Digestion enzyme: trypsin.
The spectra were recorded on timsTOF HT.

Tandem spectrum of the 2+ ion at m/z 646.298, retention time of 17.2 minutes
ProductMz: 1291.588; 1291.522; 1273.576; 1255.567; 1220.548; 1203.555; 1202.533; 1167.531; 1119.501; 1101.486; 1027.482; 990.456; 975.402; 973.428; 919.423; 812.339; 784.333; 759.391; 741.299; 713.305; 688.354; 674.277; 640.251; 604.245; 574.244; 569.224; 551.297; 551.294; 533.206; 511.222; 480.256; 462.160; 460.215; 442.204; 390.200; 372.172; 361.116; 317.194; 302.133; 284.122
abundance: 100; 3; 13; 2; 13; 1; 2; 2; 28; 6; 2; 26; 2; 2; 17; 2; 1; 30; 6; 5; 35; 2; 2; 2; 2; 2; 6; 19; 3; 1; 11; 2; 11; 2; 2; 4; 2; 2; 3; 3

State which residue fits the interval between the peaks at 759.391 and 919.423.
The residue matching the gap of 160.032 is cysteine (C) with carbamidomethylation, residue mass 160.031.

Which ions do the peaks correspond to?
317.194: y_3 +AAR; 480.256: y_4 +Y; 551.294: y_5 +A; 688.354: y_6 +H; 759.391: y_7 +A; 919.423: y_8 +C(cam); 460.215: y_8 2+; 990.456: y_9 +A; 1119.501: y_10 +E; 1220.548: y_11 +T; 302.133: b_3 +ATE; 533.206: b_5 +AC(cam); 604.245: b_6 +A; 741.299: b_7 +H; 812.339: b_8 +A; 975.402: b_9 +Y; 973.428: y_9-NH3; 1101.486: y_10-H2O; 1202.533: y_11-H2O; 284.122: b_3-H2O; 713.305: a_7; 1291.588: parent; 361.116: EAC(cam) internal

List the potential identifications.
ATEAC(cam)AHAYAAR, confident